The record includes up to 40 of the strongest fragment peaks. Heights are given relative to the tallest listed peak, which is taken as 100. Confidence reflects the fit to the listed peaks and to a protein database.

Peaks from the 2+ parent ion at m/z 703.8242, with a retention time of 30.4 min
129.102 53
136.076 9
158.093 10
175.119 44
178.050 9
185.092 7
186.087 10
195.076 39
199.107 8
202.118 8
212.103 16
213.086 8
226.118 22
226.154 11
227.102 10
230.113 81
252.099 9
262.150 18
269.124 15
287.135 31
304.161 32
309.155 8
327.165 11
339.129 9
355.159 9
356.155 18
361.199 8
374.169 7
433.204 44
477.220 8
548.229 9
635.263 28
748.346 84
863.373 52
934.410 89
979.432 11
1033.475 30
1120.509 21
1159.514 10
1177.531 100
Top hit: TQGSVADLSDEER
Conf.: 0.99
Monoisotopic mass: 1405.6321 Da
Annotation: 175.119 y1; 304.161 y2; 433.204 y3; 548.229 y4; 635.263 y5; 748.346 y6; 863.373 y7; 934.410 y8; 1033.475 y9; 1120.509 y10; 1177.531 y11; 230.113 b2; 287.135 b3; 374.169 b4; 158.093 y1-NH3; 1159.514 y11-H2O; 212.103 b2-H2O; 213.086 b2-NH3; 269.124 b3-H2O; 356.155 b4-H2O; 202.118 a2; 186.087 int QG

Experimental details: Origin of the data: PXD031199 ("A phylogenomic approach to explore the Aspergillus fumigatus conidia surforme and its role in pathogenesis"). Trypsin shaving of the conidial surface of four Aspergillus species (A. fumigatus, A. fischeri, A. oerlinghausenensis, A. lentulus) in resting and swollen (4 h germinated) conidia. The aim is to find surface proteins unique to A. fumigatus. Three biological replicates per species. Experimental condition: material: conidial surface peptides (trypsin shaving); medium: potato dextrose agar. The peptides result from digestion with trypsin. The instrument used was Q Exactive HF.